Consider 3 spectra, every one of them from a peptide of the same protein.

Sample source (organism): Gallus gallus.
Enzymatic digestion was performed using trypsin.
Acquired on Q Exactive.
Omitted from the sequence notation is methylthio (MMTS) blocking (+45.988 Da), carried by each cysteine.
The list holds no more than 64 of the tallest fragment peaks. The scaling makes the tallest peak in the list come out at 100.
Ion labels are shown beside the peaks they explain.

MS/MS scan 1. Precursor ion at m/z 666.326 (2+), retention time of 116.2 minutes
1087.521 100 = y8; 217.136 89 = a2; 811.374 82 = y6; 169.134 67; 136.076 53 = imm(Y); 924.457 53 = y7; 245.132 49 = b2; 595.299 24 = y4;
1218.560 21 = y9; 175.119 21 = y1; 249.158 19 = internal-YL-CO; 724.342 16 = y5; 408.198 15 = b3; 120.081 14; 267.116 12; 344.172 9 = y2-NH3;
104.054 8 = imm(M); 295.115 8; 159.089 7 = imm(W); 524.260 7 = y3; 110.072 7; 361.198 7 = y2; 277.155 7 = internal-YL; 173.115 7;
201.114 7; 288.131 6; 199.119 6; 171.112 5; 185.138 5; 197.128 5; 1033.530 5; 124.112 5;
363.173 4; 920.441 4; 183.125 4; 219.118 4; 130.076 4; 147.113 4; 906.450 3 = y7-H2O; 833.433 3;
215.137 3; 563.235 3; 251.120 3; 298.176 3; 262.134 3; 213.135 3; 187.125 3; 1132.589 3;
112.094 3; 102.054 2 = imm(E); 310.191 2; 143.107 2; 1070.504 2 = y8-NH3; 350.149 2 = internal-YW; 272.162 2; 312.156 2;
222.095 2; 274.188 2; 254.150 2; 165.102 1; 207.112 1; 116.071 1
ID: IMYLSEAYWR [99%]

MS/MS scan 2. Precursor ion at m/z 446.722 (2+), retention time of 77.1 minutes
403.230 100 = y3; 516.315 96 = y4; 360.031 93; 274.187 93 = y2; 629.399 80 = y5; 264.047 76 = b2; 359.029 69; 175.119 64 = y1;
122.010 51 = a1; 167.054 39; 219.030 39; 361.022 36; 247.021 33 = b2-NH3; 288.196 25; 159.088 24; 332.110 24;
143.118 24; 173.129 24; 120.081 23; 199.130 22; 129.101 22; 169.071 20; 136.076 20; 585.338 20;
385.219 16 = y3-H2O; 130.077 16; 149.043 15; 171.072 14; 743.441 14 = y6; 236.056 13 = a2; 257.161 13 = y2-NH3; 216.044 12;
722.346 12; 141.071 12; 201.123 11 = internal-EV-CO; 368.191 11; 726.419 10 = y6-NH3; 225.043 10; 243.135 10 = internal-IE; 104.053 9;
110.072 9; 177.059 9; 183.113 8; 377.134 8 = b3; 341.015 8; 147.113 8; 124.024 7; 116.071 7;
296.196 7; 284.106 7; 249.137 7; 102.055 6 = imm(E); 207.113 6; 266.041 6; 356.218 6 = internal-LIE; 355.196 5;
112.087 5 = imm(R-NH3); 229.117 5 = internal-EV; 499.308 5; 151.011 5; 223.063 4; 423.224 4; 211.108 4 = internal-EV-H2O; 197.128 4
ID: CNLIEVR [99%]

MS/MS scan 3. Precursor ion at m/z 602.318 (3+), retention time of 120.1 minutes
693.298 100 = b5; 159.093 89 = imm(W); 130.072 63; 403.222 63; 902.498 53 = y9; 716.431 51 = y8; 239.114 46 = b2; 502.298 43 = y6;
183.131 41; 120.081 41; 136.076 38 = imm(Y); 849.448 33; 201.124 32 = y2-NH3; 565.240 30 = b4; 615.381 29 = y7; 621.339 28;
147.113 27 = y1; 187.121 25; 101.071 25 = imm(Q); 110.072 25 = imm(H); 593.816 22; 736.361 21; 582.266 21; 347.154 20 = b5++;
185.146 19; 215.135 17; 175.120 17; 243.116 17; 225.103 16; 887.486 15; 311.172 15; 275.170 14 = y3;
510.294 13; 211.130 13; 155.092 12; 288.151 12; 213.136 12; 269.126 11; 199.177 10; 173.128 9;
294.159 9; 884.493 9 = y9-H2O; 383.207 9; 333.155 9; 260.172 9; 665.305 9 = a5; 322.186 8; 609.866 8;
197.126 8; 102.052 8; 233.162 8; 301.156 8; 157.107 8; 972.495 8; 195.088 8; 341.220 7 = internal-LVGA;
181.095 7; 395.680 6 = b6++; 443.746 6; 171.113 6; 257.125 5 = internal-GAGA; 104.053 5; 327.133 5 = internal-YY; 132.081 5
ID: THYYQPLWTLVGAGAK [99%]

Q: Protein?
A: Sulfide:quinone oxidoreductase, mitochondrial (SQOR, A0A8V0YSC1).

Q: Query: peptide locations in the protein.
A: THYYQPLWTLVGAGAK (79-94), IMYLSEAYWR (208-217), CNLIEVR (261-267).

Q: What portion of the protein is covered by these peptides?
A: Coverage by residue: 33 of 455 (7%).